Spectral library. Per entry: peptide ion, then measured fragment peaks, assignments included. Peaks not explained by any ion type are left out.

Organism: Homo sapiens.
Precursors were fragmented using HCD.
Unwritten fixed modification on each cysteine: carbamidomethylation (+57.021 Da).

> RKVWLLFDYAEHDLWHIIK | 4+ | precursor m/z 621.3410
110.072	82	H immonium
120.081	100	F immonium
129.103	57	y(1)-H2O
130.087	21	y(1)-NH3
136.076	44	Y immonium
147.113	41	y(1)
159.092	48	W immonium
260.197	55	y(2)
263.103	18	int(FD)
285.680	15	b(4)++
342.222	53	b(5)++
373.282	26	y(3)
384.274	15	b(3)
398.764	31	b(6)++
426.167	14	int(FDY)
510.342	29	y(4)
529.810	14	b(8)++
531.298	24	y(8)++
542.358	17	a(4)
570.351	41	b(4)
631.339	27	y(10)++
655.442	33	a(5)
683.436	90	b(5)
696.422	22	y(5)
704.362	19	y(11)-NH3++
712.870	46	y(11)++
713.372	55	y(11)++ 13C
770.384	56	y(12)++
770.881	78	y(12)++ 13C
796.521	32	b(6)
809.507	21	y(6)
837.428	15	b(13)++
843.918	100	y(13)++
900.461	38	y(14)++
900.961	64	y(14)++ 13C
924.532	39	y(7)
987.012	17	b(15)++
987.512	26	b(15)++ 13C
1061.590	32	y(8)
Probability: 99%

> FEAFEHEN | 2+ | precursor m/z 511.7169
110.072	11	H immonium
120.082	100	F immonium
239.115	3	int(EH-CO)
244.095	4	y(2)-H2O
249.100	21	int(EH-H2O)
249.125	69	a(2)
267.110	32	int(EH)
277.120	33	b(2)
330.146	1	b(3)-H2O
348.158	3	b(3)
378.142	6	int(EHE-H2O)
382.138	4	y(3)-NH3
396.156	7	int(EHE)
399.165	23	y(3)
414.180	5	int(FEH)
485.217	13	int(AFEH)
528.208	3	y(4)
543.225	4	int(FEHE)
658.251	2	y(5)-NH3
675.279	6	y(5)
728.304	2	y(6)-H2O
729.289	6	y(6)-NH3
746.314	19	y(6)
857.351	2	y(7)-H2O
875.360	2	y(7)
Probability: 99%